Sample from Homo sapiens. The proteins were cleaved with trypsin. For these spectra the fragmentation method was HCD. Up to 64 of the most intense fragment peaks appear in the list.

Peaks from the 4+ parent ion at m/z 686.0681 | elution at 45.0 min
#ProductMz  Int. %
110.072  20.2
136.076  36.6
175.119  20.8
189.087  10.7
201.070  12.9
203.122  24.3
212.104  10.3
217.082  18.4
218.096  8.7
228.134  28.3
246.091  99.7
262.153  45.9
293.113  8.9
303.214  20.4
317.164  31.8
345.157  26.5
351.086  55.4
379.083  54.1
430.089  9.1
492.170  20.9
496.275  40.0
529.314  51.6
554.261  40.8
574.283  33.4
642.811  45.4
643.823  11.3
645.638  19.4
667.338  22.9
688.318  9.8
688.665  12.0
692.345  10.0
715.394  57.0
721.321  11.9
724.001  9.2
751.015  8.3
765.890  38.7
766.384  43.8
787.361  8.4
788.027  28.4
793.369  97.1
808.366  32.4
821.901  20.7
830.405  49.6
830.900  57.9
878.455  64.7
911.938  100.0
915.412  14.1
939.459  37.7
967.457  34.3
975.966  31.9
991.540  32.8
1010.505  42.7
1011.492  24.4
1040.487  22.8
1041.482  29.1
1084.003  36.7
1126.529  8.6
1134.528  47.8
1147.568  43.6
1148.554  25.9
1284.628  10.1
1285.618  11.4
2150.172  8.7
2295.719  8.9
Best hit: GGMVQTSEQYEFVHHALC(+57.02)LYESR
Conf.: firm
Could also be: none
Molecular formula: C119H177N33O38S2 | Backbone bonds with an ion: 11 of 22 | Protein match: Receptor-type tyrosine-protein phosphatase R (PTPRR, Q15256) | Position in protein: 628-650 | Observed mass: 2740.243 Da
Peak identities: 175.119 [y1]; 262.153 [y2]; 554.261 [y4]; 667.338 [y5]; 1011.492 [y8]; 1148.554 [y9]; 1285.618 [y10]; 766.384 [y12²⁺]; 830.900 [y13²⁺]; 246.091 [b3]; 345.157 [b4]; 821.901 [y13-H2O²⁺]; 967.457 [y15-H2O²⁺]; 1126.529 [y18-NH3²⁺]; 218.096 [a3]; 317.164 [a4]; 110.072 [imm(H)]; 136.076 [imm(Y)]